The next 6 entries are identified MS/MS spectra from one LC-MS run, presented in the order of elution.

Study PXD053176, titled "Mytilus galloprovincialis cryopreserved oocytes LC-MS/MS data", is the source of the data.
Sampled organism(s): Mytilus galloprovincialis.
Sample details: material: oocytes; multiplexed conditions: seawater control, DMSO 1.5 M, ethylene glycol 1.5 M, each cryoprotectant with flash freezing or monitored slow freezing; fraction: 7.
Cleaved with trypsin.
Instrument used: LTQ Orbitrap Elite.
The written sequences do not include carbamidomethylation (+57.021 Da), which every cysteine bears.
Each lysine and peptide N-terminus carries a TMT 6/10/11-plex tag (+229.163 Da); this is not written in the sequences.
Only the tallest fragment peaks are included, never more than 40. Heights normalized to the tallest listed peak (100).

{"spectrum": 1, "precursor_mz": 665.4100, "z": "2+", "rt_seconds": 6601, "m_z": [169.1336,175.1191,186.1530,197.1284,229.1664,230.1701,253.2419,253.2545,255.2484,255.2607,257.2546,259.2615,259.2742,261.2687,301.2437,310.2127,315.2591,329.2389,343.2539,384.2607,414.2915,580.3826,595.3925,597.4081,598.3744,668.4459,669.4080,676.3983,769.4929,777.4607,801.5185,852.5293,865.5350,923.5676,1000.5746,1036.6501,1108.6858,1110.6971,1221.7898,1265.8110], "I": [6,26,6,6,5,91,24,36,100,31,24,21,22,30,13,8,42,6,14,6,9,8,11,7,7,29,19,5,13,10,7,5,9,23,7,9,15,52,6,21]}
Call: IAM[+15.9949]TAPVLIR
Certainty: very high, 99%
Error: +0.1 ppm
Matched intensity: 37%
Precursor neutral mass: 1328.805 Da
Fragment assignments: 230.1701 intact tag | 315.2591 a1 | 668.4459 y6 | 175.1191 y1 | 923.5676 y9-CH4SO | 343.2539 b1 | 769.4929 y7 | 414.2915 b2 | 865.5350 b7-CH4SO | 580.3826 y5-NH3 | 598.3744 b4-CH4SO | 597.4081 y5 | 384.2607 y3-NH3 | 852.5293 y8-CH4SO

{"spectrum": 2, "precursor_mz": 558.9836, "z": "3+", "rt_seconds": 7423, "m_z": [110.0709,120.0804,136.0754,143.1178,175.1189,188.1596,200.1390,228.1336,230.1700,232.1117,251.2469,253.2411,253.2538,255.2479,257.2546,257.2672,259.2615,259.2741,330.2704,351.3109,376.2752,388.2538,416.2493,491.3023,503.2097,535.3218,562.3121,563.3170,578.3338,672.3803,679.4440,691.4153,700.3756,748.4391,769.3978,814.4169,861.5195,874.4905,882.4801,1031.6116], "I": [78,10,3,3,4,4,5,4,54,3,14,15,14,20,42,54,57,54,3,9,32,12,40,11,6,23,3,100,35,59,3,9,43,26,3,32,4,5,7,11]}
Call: WFHNLGLSDK
Certainty: very high, 98%
Error: -0.3 ppm
Matched intensity: 63%
Precursor neutral mass: 1673.929 Da
Fragment assignments: 563.3170 b2 | 110.0709 imm. H | 672.3803 a3 | 230.1700 intact tag | 700.3756 b3 | 416.2493 b1 | 578.3338 y3 | 814.4169 b4 | 376.2752 y1 | 748.4391 y5 | 535.3218 a2 | 388.2538 a1 | 491.3023 y2 | 120.0804 imm. F | 691.4153 y4 | 200.1390 internal-NL-CO | 228.1336 internal-NL | 861.5195 y6

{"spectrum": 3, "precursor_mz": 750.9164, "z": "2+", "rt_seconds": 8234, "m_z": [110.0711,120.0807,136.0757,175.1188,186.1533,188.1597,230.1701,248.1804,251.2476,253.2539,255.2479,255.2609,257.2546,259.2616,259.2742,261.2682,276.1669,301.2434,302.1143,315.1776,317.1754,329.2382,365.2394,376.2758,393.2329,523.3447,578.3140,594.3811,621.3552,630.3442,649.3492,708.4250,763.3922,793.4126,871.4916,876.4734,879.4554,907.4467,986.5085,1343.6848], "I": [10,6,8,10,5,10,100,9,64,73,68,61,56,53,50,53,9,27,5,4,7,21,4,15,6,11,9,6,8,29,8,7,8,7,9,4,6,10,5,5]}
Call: VWDYNAFK
Certainty: very high, 99%
Error: +0.3 ppm
Matched intensity: 31%
Precursor neutral mass: 1499.818 Da
Fragment assignments: 230.1701 intact tag | 630.3442 b3 | 301.2434 a1 | 329.2382 b1 | 376.2758 y1 | 523.3447 y2 | 907.4467 b5 | 871.4916 y5 | 136.0757 imm. Y | 708.4250 y4 | 793.4126 b4 | 594.3811 y3 | 879.4554 a5 | 120.0807 imm. F | 986.5085 y6

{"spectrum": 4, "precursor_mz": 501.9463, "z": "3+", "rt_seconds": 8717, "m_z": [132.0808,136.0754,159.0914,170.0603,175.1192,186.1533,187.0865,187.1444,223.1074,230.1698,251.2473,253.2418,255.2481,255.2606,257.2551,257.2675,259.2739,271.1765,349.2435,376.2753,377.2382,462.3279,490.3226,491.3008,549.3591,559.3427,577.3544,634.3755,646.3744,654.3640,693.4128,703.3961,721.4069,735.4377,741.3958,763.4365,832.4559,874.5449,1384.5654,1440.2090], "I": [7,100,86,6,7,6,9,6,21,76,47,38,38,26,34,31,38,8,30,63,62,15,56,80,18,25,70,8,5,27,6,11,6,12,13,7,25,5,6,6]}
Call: FLSWSYDK
Certainty: very high, 99%
Error: -0.3 ppm
Matched intensity: 67%
Precursor neutral mass: 1502.817 Da
Fragment assignments: 136.0754 imm. Y | 159.0914 imm. W | 491.3008 y2 | 230.1698 intact tag | 577.3544 b3 | 376.2753 y1 | 377.2382 b1 | 490.3226 b2 | 349.2435 a1 | 654.3640 y3 | 559.3427 b3-H2O | 832.4559 b5-H2O | 549.3591 a3 | 462.3279 a2 | 741.3958 y4 | 735.4377 a4 | 763.4365 b4

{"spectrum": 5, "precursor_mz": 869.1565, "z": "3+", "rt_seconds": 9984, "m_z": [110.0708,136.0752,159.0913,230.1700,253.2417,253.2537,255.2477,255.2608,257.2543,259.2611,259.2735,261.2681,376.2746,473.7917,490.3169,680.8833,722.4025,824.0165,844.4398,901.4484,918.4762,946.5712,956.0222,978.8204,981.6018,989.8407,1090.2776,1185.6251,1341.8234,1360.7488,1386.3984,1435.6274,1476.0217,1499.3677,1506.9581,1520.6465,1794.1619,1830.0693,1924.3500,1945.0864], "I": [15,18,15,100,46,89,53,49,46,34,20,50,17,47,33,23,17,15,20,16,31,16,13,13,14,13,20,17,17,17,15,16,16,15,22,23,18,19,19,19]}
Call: KFPDLWDTIIGQQDNK
Certainty: high, 90%
Error: -1.7 ppm
Matched intensity: 33%
Precursor neutral mass: 2604.448 Da
Fragment assignments: 230.1700 intact tag | 473.7917 b4 2+ | 490.3169 y2 | 918.4762 y6 | 680.8833 b7 2+ | 844.4398 y5-NH3 | 1360.7488 b7 | 722.4025 b8-H2O 2+ | 376.2746 y1 | 901.4484 y6-NH3 | 946.5712 b4 | 159.0913 imm. W

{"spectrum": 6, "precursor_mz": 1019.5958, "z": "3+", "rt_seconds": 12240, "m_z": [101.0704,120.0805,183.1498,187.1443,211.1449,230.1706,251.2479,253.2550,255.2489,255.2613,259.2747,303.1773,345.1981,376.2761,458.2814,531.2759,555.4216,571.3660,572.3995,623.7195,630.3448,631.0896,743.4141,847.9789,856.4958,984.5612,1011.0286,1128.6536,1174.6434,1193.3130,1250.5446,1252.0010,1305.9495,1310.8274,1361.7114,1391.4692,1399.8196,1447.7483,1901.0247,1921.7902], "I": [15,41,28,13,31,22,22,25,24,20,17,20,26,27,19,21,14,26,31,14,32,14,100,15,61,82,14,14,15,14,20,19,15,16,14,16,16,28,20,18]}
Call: DIIGDLQFTSQPLILSATLQTPVK
Certainty: high, 90%
Error: +2.6 ppm
Matched intensity: 54%
Precursor neutral mass: 3055.766 Da
Fragment assignments: 743.4141 b5 | 984.5612 b7 | 856.4958 b6 | 120.0805 imm. F | 211.1449 internal-PL | 572.3995 y3 | 1447.7483 b11 | 183.1498 internal-PL-CO | 376.2761 y1 | 571.3660 b3 | 345.1981 b1 | 230.1706 intact tag | 458.2814 b2 | 101.0704 imm. Q